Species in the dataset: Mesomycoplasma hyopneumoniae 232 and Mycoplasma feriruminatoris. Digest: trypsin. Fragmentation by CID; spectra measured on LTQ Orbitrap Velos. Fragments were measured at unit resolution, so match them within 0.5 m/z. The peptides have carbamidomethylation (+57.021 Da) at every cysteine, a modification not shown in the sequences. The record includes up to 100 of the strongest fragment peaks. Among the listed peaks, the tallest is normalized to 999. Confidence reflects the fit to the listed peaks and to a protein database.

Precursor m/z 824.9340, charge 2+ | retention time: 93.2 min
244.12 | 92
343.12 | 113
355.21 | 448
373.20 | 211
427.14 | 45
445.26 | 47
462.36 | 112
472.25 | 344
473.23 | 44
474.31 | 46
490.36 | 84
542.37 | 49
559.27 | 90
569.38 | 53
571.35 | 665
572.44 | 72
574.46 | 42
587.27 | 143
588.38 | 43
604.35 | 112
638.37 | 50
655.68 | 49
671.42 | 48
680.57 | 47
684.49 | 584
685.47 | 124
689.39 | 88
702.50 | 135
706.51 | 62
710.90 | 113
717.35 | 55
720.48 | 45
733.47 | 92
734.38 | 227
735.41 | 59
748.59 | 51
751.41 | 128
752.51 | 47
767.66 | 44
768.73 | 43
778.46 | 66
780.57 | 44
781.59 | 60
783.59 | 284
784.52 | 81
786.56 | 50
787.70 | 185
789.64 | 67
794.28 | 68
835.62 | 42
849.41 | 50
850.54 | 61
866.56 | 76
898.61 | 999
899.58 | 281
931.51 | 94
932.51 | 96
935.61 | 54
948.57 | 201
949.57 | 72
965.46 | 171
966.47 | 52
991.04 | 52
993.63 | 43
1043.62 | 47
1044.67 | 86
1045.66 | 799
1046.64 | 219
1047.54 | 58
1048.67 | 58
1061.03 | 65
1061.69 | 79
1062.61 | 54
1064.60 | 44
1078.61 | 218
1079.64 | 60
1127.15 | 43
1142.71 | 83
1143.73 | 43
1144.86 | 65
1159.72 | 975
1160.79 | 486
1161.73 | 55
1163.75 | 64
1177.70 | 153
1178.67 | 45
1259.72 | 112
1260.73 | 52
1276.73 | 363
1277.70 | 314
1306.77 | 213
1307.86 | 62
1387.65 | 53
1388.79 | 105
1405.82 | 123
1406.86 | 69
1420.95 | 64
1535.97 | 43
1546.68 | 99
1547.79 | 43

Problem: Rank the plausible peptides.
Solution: IDNFNFDVIVVEPK (prob. 99%)

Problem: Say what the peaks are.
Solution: 244.12 -> y2; 343.12 -> b3; 373.20 -> y3; 462.36 -> a4; 472.25 -> y4 or b4-18; 490.36 -> b4; 571.35 -> y5; 572.44 -> y5 isotope; 587.27 -> b5-17; 588.38 -> b5-17 isotope; 604.35 -> b5; 684.49 -> y6; 685.47 -> y6 isotope; 710.90 -> y12^2; 733.47 -> b6-18; 734.38 -> b6-17; 735.41 -> b6-17 isotope; 751.41 -> b6; 752.51 -> b6 isotope; 783.59 -> y7; 784.52 -> y7 isotope; 849.41 -> b7-17; 866.56 -> b7; 898.61 -> y8; 899.58 -> y8 isotope; 948.57 -> b8-17; 949.57 -> b8-17 isotope; 965.46 -> b8; 966.47 -> b8 isotope; 1045.66 -> y9; 1046.64 -> y9 isotope; 1078.61 -> b9; 1079.64 -> b9 isotope; 1142.71 -> y10-17; 1143.73 -> y10-17 isotope; 1159.72 -> y10; 1160.79 -> y10 isotope; 1177.70 -> b10; 1178.67 -> b10 isotope; 1259.72 -> b11-17; 1260.73 -> b11-17 isotope; 1276.73 -> b11; 1277.70 -> b11 isotope; 1306.77 -> y11; 1307.86 -> y11 isotope; 1388.79 -> b12-17; 1405.82 -> b12; 1406.86 -> b12 isotope; 1420.95 -> y12; 1535.97 -> y13

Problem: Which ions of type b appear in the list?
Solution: b3, b4, b5, b6, b7, b8, b9, b10, b11 and b12.

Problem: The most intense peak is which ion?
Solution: m/z 898.61 is y8: the last 8 residues (DVIVVEPK), charge 1+.

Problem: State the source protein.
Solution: Large ribosomal subunit protein uL1 (rplA, Q600J7, Mesomycoplasma hyopneumoniae), residues 108 to 121.

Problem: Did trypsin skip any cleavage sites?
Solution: Missed sites: 0.